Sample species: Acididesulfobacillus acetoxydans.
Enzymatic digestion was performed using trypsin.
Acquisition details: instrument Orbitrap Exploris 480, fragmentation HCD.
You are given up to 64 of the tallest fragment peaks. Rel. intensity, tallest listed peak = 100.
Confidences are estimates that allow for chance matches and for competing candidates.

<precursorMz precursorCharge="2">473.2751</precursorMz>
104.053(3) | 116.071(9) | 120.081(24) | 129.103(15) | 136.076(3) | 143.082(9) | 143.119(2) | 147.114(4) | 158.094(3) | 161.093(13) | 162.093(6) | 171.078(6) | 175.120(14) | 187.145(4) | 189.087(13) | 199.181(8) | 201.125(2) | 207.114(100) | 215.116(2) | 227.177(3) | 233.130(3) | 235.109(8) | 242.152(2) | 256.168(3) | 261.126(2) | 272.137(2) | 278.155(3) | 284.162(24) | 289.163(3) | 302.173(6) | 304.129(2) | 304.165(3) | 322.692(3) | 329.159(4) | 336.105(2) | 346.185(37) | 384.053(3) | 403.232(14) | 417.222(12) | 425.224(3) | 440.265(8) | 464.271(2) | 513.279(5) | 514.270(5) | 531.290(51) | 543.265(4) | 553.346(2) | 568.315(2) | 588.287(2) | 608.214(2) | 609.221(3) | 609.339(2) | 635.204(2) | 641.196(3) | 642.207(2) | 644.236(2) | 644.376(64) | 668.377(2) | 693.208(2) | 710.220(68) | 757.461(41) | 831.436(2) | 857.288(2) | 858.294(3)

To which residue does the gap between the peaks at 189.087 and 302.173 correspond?
Gap 113.086: leucine or isoleucine (L/I), residue mass 113.084.

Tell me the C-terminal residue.
That is arginine (R).

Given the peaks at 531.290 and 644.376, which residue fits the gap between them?
That is a gap of 113.086, so it matches leucine or isoleucine (L/I) (residue mass 113.084).

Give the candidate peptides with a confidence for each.
STLLQVER - almost certain, 99%

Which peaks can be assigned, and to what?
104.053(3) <none> | 116.071(9) <none> | 120.081(24) <none> | 129.103(15) <none> | 136.076(3) <none> | 143.082(9) <none> | 143.119(2) <none> | 147.114(4) <none> | 158.094(3) <y1-NH3> | 161.093(13) <a2> | 162.093(6) <none> | 171.078(6) <b2-H2O> | 175.120(14) <y1> | 187.145(4) <none> | 189.087(13) <b2> | 199.181(8) <internal LL-CO> | 201.125(2) <none> | 207.114(100) <none> | 215.116(2) <none> | 227.177(3) <internal LL> | 233.130(3) <none> | 235.109(8) <none> | 242.152(2) <internal LQ> | 256.168(3) <none> | 261.126(2) <none> | 272.137(2) <none> | 278.155(3) <none> | 284.162(24) <b3-H2O> | 289.163(3) <none> | 302.173(6) <b3> | 304.129(2) <none> | 304.165(3) <y2> | 322.692(3) <y5(2+)> | 329.159(4) <none> | 336.105(2) <none> | 346.185(37) <none> | 384.053(3) <none> | 403.232(14) <y3> | 417.222(12) <none> | 425.224(3) <none> | 440.265(8) <none> | 464.271(2) <prec-H2O(2+)> | 513.279(5) <y4-H2O> | 514.270(5) <y4-NH3> | 531.290(51) <y4> | 543.265(4) <none> | 553.346(2) <none> | 568.315(2) <none> | 588.287(2) <none> | 608.214(2) <none> | 609.221(3) <none> | 609.339(2) <none> | 635.204(2) <none> | 641.196(3) <none> | 642.207(2) <none> | 644.236(2) <none> | 644.376(64) <y5> | 668.377(2) <none> | 693.208(2) <none> | 710.220(68) <none> | 757.461(41) <y6> | 831.436(2) <none> | 857.288(2) <none> | 858.294(3) <none>
Likely interfering peptide: MKISKYDLPAPR (3+, m/z 473.60): y4 (440.265) | y5 (553.346) | y6 (668.377) | y7 (831.436)